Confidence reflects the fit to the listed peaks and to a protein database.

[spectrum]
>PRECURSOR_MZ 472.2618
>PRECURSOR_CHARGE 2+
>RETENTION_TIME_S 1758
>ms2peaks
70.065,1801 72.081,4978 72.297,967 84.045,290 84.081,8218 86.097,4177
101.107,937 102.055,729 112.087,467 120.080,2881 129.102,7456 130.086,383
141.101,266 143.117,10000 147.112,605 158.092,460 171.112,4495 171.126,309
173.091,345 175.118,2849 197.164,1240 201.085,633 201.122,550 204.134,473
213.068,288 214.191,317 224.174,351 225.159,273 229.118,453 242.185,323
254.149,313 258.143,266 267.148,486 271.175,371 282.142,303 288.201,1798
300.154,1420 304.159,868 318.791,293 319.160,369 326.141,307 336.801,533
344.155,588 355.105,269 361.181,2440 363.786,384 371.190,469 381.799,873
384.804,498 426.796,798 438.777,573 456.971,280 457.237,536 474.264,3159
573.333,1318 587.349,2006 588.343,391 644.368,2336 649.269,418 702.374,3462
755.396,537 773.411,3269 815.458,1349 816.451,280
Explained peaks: 175.118: y1, 304.159: y2, 361.181: y3, 474.264: y4, 573.333: y5, 644.368: y6, 773.411: y7, 171.112: b2, 300.154: b3, 371.190: b4, 158.092: y1-NH3, 344.155: y3-NH3, 457.237: y4-NH3, 755.396: y7-H2O, 282.142: b3-H2O, 143.117: a2, 173.091: internal EA-CO, 201.085: internal EA, 201.122: internal VE-CO, 229.118: internal VE, 72.081: V immonium, 84.045: E-H2O immonium, 86.097: L/I immonium, 102.055: E immonium, 112.087: R-NH3 immonium
Leading candidate: AVEAVLGER
How sure: firm
Not ruled out: nothing close
Modifications: none | Formula: C40H70N12O14 | Mass error: -4.7 ppm | Backbone bonds with an ion: 7 of 8 | From protein: Chromosome partition protein Smc (smc, A0A0K2G869) | Residues: 551-559 | Organism: Nitrospira moscoviensis | Precursor neutral mass: 942.509 Da | Stretches of unproven order: A1-V2

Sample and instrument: The sample material stems from Nitrospira moscoviensis. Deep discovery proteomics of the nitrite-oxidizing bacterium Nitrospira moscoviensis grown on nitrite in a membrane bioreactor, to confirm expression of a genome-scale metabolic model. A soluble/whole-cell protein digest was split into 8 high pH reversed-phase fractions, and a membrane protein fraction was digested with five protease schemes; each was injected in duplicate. Recorded for this sample: run type: fraction series; strain: M-1; genome: NZ_CP011801.1; material: cells; medium: NOB mineral salts medium with nitrite; setting: membrane bioreactor, steady state; extract: soluble protein fraction, high pH reversed-phase fractionated; fraction: high pH fraction 2. Protein digestion was performed with trypsin. Source instrument: Q Exactive.